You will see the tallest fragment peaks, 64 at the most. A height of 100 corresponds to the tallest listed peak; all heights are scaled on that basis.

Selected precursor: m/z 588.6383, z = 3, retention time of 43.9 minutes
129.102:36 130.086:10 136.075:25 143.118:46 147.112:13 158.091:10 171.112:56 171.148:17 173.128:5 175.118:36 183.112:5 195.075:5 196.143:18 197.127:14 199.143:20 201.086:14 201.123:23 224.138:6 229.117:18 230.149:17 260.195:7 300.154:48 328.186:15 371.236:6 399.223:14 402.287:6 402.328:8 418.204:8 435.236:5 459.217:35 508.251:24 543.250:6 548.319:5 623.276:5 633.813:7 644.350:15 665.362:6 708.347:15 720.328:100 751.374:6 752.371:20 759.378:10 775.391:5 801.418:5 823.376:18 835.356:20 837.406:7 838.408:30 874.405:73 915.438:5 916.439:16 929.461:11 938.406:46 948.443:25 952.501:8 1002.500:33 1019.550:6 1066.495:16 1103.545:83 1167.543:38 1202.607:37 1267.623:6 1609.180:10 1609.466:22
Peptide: VAEVVVTKDDC(cam)LLM(ox)R
Conf.: near certain
Modifications: carbamidomethylation on C11 and oxidation on M14
Chemical formula: C74H130N20O25S2
Precursor mass error: -1.5 ppm
Explained intensity: 49%
Cleavages seen: 12 of 14
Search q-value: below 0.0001
Order not shown by the fragments: V1-A2, L13-M14
Peak labels: 175.12 y1, 435.24 y3, 548.32 y4, 708.35 y5, 823.38 y6, 938.41 y7, 1066.50 y8, 1167.54 y9, 633.81 y10 2+, 171.11 b2, 300.15 b3, 399.22 b4, 158.09 y1-NH3, 371.24 y3-CH4SO, 644.35 y5-CH4SO, 759.38 y6-CH4SO, 874.41 y7-CH4SO, 1002.50 y8-CH4SO, 1103.55 y9-CH4SO, 1202.61 y10-CH4SO, 143.12 a2, 328.19 int(EVV)
Likely co-fragmented peptide: TQLDPDAFDR/2 at m/z 589.28, with 508.25 y4, 623.28 y5, 720.33 y6, 835.36 y7, 948.44 y8

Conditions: The sample analysed here came from Schistosoma mansoni. The sample: material: esophageal fragment of adult worm; time: adult, 45 days after mouse infection. Proteins were digested with trypsin. Analysis was carried out on Q Exactive HF.